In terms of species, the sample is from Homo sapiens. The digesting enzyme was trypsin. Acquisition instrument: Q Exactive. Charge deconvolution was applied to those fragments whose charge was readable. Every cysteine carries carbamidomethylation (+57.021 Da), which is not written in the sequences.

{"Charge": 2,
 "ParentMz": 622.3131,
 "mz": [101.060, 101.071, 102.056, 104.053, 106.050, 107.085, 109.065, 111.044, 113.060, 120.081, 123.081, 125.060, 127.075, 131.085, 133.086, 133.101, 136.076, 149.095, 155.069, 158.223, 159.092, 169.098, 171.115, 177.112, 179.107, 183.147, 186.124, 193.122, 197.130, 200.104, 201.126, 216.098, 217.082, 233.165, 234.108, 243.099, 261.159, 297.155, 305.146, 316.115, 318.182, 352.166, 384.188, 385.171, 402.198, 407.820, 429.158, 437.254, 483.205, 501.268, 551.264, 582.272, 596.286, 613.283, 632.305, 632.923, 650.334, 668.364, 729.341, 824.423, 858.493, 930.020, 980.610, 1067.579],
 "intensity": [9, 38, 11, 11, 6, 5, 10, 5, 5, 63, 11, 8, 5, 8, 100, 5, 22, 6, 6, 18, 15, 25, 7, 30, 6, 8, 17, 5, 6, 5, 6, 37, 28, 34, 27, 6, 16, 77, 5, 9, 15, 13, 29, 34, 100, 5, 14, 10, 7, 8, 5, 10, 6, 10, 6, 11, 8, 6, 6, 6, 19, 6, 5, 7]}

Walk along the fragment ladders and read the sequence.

The 2+ precursor at m/z 622.3131 corresponds to a neutral mass of 1242.612 Da.

y series read C-terminus first; origin at water plus a proton (19.018):
y1 106.050: +87.032 = S
y2 234.108: +128.058 = Q
y3 305.146: +71.038 = A
y4 402.198: +97.052 = P
y5 501.268: +99.070 = V
y6 632.305: +131.037 = M
Delta (MH+ - last y): 611.31 = residues not identified by this step

From the N-terminus, the b series, with one proton (1.007) as its origin:
b2 261.159: +260.152 = a gap consistent with F + L/I
b3 318.182: +57.023 = G

Between the cleavages of b 318.182 and y 632.305, by the precursor mass: 294.14 = a mass that would fit F + F

These steps get as far as [260.152 Da]G[294.14 Da]MVPAQS, leaving the gaps open.

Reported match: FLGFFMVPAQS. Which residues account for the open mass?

- FL: calculated 260.152, observed 260.152
- FF: calculated 294.137, observed 294.14
Calculated mass 1242.611 Da; observed 1242.612 Da.

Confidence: firm, 99%
Annotated peaks: 101.071 imm(Q); 104.053 imm(M); 106.050 y1; 120.081 imm(F); 216.098 y2-H2O; 217.082 y2-NH3; 233.165 a2; 234.108 y2; 261.159 b2; 297.155 internal PAQ; 305.146 y3; 318.182 b3; 352.166 internal GFF; 384.188 y4-H2O; 385.171 y4-NH3; 402.198 y4; 483.205 internal GFFM; 501.268 y5; 632.305 y6; 824.423 b7-H2O